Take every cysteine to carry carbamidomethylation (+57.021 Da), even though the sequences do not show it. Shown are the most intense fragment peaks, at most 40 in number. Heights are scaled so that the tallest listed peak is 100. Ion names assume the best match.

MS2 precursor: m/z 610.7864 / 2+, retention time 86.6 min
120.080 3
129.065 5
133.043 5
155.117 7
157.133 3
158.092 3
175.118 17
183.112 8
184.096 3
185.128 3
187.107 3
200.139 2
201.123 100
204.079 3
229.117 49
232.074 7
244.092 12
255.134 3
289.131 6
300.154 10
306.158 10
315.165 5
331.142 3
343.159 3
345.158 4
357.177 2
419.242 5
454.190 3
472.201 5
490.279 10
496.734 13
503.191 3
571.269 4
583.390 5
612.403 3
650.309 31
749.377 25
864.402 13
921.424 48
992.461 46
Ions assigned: 175.118 y1 +R, 306.158 y2 +M, 419.242 y3 +I, 490.279 y4 +A, 650.309 y5 +C, 749.377 y6 +V, 864.402 y7 +D, 921.424 y8 +G, 992.461 y9 +A, 496.734 y9^2, 229.117 b2 +N(deam)L, 300.154 b3 +A, 357.177 b4 +G, 472.201 b5 +D, 571.269 b6 +V, 158.092 y1-NH3, 289.131 y2-NH3, 454.190 b5-H2O, 201.123 a2, 129.065 internal-AG, 157.133 internal-LA-CO, 185.128 internal-LA, 204.079 internal-CA-CO, 232.074 internal-CA, 244.092 internal-AGD, 331.142 internal-VCA, 343.159 internal-AGDV, 345.158 internal-CAI, 133.043 imm. C(cam)
Top hit: N(deam)LAGDVCAIMR (confidence 98%)
Modified residues: deamidation on N1; Formula: C49H85N15O17S2; Monoisotopic mass: 1219.5689 Da; Precursor error: -8.7 ppm; Intensity explained: 91%; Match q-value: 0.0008; From protein: SWI/SNF complex subunit SMARCC2 (SMARCC2, Q8TAQ2); Species: Homo sapiens

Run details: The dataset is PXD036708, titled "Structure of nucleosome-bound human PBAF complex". This one is from Homo sapiens. Proteins were subjected to digestion with trypsin. Spectra were acquired by HCD fragmentation; the instrument was Q Exactive.